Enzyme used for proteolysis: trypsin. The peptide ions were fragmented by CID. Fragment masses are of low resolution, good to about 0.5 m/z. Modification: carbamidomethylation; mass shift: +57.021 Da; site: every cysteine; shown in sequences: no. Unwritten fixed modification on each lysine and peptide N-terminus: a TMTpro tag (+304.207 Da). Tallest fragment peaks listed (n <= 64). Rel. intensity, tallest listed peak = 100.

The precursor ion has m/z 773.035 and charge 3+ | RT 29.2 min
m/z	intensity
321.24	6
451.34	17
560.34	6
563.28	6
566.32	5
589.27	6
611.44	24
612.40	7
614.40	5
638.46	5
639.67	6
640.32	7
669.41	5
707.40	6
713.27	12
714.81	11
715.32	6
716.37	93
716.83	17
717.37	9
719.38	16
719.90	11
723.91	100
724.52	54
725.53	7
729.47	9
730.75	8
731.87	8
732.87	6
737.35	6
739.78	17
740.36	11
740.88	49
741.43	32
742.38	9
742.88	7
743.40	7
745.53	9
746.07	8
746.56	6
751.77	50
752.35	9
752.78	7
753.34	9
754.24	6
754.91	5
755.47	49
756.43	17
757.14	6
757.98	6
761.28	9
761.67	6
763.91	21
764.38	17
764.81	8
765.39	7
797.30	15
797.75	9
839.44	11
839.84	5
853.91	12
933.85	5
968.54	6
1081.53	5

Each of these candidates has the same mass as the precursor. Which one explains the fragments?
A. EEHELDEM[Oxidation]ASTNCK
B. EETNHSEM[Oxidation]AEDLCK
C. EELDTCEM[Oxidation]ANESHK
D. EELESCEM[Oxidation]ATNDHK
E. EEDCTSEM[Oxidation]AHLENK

B (EETNHSEM[Oxidation]AEDLCK). Matches among the b and y ions: 9 for A, 12 for B, 5 for C, 5 for D and 5 for E.

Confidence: secure
Fragment matches: y1 = 451.34 | b2 = 563.28 | b7(2+) = 566.32 | y2 = 611.44 | y2 isotope = 612.40 | y3-NH3 = 707.40 | y3 = 724.52 | y3 isotope = 725.53 | b10(2+) = 739.78 | b4-NH3 or y10-H2O(2+) = 761.28 | b11(2+) = 797.30 | y4 = 839.44 | b12(2+) = 853.91 | y5 = 968.54